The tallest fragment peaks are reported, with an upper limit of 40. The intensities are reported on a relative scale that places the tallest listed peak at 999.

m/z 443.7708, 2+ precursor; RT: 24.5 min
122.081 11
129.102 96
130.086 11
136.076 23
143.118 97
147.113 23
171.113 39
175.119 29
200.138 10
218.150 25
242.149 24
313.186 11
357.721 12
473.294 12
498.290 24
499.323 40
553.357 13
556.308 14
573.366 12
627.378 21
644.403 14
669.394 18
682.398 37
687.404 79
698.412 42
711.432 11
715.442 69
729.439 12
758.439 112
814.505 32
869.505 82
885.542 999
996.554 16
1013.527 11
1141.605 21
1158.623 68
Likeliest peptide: KASTPALAK
Assignment confidence: 99%
Modifications: none
Elemental formula: C39H71N11O12
Calculated monoisotopic mass: 885.5284 Da
Explained intensity: 20%
Bonds covered: 6 of 8
Protein: Coiled-coil domain-containing protein 71 (CCDC71, Q8IV32)
Protein positions: 127-135
Species: Homo sapiens
Measured neutral mass: 885.527 Da
Interpreted peaks: y1+ 147.113; y2+ 218.150; y5+ 499.323; y7+ 687.404; y8+ 758.439; b2+ 200.138; b6+ 556.308; b7+ 669.394; y1-H2O+ 129.102; y1-NH3+ 130.086

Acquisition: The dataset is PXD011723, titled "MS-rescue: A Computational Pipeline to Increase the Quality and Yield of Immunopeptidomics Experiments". Sample source (organism): Homo sapiens. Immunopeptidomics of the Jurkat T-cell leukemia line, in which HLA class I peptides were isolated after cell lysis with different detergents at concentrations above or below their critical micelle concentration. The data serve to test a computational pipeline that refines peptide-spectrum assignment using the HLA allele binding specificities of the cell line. Detergent lysis, W6/32 anti-HLA class I immunoprecipitation, acid elution, reversed-phase prefractionation pooled into two fractions (odd/even), nano-UPLC-MS/MS on Orbitrap Fusion Lumos, unspecific cleavage, label-free. Sample conditions: strain: Jurkat; material: cells; health: T-cell acute lymphoblastic leukemia; treatment: lysis with sodium deoxycholate; dose: 0.25% (w/v); extract: HLA class I immunoprecipitation (W6/32); fraction: pooled odd fractions. The experiment did not involve protease digestion of the sample. Acquisition was done on Orbitrap Fusion Lumos.